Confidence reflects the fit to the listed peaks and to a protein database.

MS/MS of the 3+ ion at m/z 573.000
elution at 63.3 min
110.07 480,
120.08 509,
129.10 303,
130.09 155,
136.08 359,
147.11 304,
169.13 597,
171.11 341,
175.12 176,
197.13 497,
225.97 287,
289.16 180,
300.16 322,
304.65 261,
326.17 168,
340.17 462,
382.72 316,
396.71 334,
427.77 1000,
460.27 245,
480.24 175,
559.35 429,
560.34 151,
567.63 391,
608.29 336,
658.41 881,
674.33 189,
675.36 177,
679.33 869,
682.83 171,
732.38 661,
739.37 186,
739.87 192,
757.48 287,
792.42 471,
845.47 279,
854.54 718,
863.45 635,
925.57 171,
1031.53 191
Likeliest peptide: (+57.02)-WVHQALAPVVVALEK
Estimated confidence: 45%
Could also be: WVH(+57.02)QALAPVVVALEK (confidence 25%)
The doubt is over which residue is modified.
Explained peaks for the leading candidate: 427.77 y8²⁺, 658.41 y6, 679.33 b5, 854.54 y8, 863.45 b7, 169.13 internal PV-CO, 197.13 internal PV, 110.07 imm. H, 792.42 b6, 340.17 b5²⁺, 559.35 y5, 171.11 internal VA, 608.29 b4, 396.71 b6²⁺, 147.11 y1, 129.10 y1-H2O, 757.48 y7, 304.65 b4²⁺, 460.27 y4, 480.24 b3, 925.57 y9, 130.09 y1-NH3

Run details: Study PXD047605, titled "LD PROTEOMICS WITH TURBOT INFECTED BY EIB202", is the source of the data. Sample from Scophthalmus maximus. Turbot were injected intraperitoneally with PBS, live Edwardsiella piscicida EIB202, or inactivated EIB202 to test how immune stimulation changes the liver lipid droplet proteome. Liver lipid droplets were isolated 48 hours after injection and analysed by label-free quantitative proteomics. The sample: material: liver lipid droplets; time: 48 hours post-injection; treatment: PBS injection (control). Proteins were subjected to digestion with trypsin. Run on Q Exactive HF, fragmented with HCD.